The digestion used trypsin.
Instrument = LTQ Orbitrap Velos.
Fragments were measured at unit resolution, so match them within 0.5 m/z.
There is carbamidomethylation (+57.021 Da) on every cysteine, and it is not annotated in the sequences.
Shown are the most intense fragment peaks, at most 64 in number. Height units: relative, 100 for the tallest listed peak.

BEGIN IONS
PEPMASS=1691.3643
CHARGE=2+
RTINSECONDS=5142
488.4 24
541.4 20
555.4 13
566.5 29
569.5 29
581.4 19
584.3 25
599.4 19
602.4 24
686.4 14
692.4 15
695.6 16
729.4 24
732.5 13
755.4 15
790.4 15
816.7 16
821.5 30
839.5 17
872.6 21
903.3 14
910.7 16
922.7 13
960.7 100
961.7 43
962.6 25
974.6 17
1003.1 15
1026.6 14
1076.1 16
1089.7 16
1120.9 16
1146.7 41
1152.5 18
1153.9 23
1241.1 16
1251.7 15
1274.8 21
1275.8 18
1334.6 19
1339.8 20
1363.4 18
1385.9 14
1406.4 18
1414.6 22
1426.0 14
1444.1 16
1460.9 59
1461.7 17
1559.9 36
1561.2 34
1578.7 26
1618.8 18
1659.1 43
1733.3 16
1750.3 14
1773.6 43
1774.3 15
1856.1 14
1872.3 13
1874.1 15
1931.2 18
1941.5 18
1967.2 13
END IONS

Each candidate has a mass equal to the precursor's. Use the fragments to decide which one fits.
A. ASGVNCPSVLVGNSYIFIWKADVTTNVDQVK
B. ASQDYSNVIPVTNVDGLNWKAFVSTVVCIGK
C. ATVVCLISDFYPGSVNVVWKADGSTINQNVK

ATVVCLISDFYPGSVNVVWKADGSTINQNVK, candidate C. b and y ions matched in the spectrum: 5 for A, 5 for B and 15 for C.

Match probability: 0.99
Interpreted peaks:
488.4 y4
602.4 y5
960.7 y9
1146.7 y11
1274.8 y12
1460.9 y13
1559.9 y14
1659.1 y15
1089.7 b10-NH3
1251.7 b11-H2O
816.7 y7 or a8
961.7 y9 13C
1275.8 y12 13C